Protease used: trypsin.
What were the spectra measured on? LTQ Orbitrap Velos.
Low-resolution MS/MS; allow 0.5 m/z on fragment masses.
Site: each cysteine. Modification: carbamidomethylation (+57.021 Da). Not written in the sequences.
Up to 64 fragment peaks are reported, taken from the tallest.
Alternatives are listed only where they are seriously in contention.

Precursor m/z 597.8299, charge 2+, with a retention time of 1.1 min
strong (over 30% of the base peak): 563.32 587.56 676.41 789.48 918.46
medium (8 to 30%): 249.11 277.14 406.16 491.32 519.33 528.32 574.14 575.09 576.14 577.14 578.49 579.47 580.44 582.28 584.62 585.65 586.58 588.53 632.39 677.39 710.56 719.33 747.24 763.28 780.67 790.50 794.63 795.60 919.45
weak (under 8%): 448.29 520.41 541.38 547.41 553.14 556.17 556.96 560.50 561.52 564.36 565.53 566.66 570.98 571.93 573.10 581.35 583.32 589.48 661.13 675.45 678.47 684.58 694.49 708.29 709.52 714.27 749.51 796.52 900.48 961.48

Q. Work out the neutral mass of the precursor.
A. Taking the proton mass 1.00728 off the m/z and then multiplying by 2 gives 1193.645 Da.

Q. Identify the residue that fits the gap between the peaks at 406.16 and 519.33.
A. The observed gap, 113.17, agrees with the residue mass of leucine or isoleucine (L/I), 113.08.

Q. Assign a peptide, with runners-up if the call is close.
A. LYEIIDTISK
Estimated confidence: 0.99

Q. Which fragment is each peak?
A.
918.46  y8
676.41  y6
789.48  y7
563.32  y5
249.11  a2
406.16  b3
277.14  b2
519.33  b4
919.45  y8 iso1
632.39  b5
677.39  y6 iso1
790.50  y7 iso1
491.32  a4
564.36  y5 iso1
448.29  y4
961.48  b8
541.38  y9++
900.48  y8-H2O
520.41  b4 iso1